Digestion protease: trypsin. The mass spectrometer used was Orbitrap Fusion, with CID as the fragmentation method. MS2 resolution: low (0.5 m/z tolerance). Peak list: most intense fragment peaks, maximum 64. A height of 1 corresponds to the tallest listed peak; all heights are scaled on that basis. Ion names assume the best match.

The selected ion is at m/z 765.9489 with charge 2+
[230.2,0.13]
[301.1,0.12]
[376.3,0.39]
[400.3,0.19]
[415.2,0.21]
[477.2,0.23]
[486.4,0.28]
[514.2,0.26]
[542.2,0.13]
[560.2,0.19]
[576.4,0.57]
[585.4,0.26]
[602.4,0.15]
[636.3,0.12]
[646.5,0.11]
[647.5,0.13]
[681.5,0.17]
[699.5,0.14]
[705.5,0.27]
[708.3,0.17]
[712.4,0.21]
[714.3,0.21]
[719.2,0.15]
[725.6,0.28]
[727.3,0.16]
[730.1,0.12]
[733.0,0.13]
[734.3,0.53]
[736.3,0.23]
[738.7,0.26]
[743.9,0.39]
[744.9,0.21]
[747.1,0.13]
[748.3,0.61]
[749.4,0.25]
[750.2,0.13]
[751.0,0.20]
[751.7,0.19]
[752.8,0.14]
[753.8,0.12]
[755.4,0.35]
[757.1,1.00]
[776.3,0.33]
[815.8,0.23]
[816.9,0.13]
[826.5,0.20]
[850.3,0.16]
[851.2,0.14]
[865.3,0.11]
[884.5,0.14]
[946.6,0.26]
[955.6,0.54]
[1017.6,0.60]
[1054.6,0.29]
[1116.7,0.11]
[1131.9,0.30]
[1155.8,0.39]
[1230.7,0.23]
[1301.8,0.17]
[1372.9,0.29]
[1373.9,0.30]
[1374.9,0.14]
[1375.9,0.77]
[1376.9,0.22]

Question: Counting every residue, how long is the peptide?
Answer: 10 residues long.

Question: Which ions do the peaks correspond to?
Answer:
| m/z | ion |
|---|---|
| 301.1 | b1 |
| 376.3 | y1 |
| 415.2 | b2 |
| 486.4 | a3 |
| 514.2 | b3 |
| 576.4 | y3 |
| 585.4 | b4 |
| 705.5 | y4 |
| 755.4 | b5 |
| 757.1 | prec-H2O 2+ |
| 776.3 | y5 |
| 826.5 | b6 |
| 946.6 | y6 |
| 955.6 | b7 |
| 1017.6 | y7 |
| 1116.7 | y8 |
| 1155.8 | b9 |
| 1230.7 | y9 |

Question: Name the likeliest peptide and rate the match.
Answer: (tmt)-ANVAK(ac)AEAEK(tmt)
Assignment confidence: 99%

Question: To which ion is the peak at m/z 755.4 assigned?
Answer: Ion b5 is the peak at m/z 755.4: the first 5 residues (ANVAK), charge 1+.